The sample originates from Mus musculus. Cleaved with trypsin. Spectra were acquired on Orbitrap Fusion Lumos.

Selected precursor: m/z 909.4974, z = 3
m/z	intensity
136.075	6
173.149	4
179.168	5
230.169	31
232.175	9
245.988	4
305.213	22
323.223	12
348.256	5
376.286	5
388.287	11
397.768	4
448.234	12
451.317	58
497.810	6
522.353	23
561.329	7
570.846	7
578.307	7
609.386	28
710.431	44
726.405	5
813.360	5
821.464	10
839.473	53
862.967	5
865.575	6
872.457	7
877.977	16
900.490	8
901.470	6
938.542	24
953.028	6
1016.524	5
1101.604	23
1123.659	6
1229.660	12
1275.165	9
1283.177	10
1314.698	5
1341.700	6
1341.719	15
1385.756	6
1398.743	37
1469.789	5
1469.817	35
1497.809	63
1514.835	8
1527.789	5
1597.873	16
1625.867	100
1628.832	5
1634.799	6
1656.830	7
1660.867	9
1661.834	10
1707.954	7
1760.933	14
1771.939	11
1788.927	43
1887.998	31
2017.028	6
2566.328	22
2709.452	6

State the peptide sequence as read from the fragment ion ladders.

Since the precursor at m/z 909.4974 has charge 3+, its neutral mass is 2725.470 Da.

y ions, from the C-terminus, starting at water plus a proton (19.018):
y1 451.317: +432.299 = K(+304.21)
y2 522.353: +71.036 = A
y3 609.386: +87.033 = S
y4 710.431: +101.045 = T
y5 839.473: +129.042 = E
y6 938.542: +99.069 = V
y7 1101.604: +163.062 = Y
y8 1229.660: +128.056 = Q
y? 1385.756: +156.096 = a mass that would fit R, or G + V
Interval from the last y ion to the full peptide (MH+): 1340.72 = an unassigned stretch

b ladder, read from the N-terminal end, beginning with a proton (1.007):
b? 865.575: +864.568 = a mass that would fit K(+304.21) + Q, after taking off the terminal +304.21
b? 1123.659: +258.084 = maybe E + E
b? 1341.719: +218.060 = a mass that would fit A + M(+15.99), or M + S
b? 1398.743: +57.024 = G
b? 1497.809: +99.066 = V
b? 1625.867: +128.058 = Q
b? 1788.927: +163.060 = Y
b? 1887.998: +99.071 = V
b? 2017.028: +129.030 = E

That gives <gap 864.568><gap 258.084><gap 218.060>GVQYVETSAK[TMTpro]; these steps do not settle the rest.

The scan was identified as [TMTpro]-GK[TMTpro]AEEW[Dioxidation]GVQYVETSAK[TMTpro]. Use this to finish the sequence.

- [TMTpro]-GK[TMTpro]A: calculated 864.568, observed 864.568
- EE: calculated 258.085, observed 258.084
- W[Dioxidation]: calculated 218.069, observed 218.060
Its calculated mass is 2725.474 Da, and the precursor gives 2725.470.

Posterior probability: 90%
Peak labels: [(1625.867, "b9"), (1497.809, "b8"), (451.317, "y1"), (839.473, "y5"), (710.431, "y4"), (1788.927, "b10"), (1398.743, "b7"), (1469.817, "a8"), (1887.998, "b11"), (609.386, "y3"), (938.542, "y6"), (522.353, "y2"), (1101.604, "y7"), (305.213, "cleaved tag"), (1597.873, "a9"), (1341.719, "b6"), (1760.933, "a10"), (1229.660, "y8"), (821.464, "y5-H2O"), (2017.028, "b12"), (136.075, "Imm-Y"), (497.810, "b4 2+"), (1385.756, "y10"), (1123.659, "b5"), (865.575, "b3"), (397.768, "b2 2+")]